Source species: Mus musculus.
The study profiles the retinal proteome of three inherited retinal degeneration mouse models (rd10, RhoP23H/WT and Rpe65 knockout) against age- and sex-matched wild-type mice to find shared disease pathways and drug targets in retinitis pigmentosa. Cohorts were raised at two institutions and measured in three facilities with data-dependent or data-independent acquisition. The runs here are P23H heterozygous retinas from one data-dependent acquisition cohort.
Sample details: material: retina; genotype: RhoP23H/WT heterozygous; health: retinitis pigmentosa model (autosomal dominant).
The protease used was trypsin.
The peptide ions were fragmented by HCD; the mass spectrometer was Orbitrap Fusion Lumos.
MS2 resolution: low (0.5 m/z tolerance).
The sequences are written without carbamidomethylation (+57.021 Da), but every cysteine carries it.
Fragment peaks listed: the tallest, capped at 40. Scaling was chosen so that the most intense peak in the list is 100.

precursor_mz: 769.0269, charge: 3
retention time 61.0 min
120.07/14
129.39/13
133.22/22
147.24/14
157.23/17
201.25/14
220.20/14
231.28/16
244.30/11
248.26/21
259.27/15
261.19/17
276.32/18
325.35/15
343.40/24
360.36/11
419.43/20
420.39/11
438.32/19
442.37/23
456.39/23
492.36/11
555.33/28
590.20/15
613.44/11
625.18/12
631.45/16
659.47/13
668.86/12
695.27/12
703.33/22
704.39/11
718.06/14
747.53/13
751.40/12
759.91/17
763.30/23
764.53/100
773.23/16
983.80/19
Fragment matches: 120.07 is Imm-F, 133.22 is a1, 147.24 is y1, 220.20 is a2, 248.26 is b2, 261.19 is y2, 360.36 is y3, 590.20 is b7 or y5, 703.33 is y6, 704.39 is y6 13C
Leading candidate: CSGNGGGDVHQGFQSLLTEVNK as its M+1 isotope (confidence 0.45); CSGN(+0.98)GGGDVHQGFQSLLTEVNK (confidence 0.25); CSGNGGGDVHQ(+0.98)GFQSLLTEVNK (confidence 0.10); CSGNGGGDVHQGFQ(+0.98)SLLTEVNK (confidence 0.10)
Neutral mass: 2304.059 Da (M+1 peak)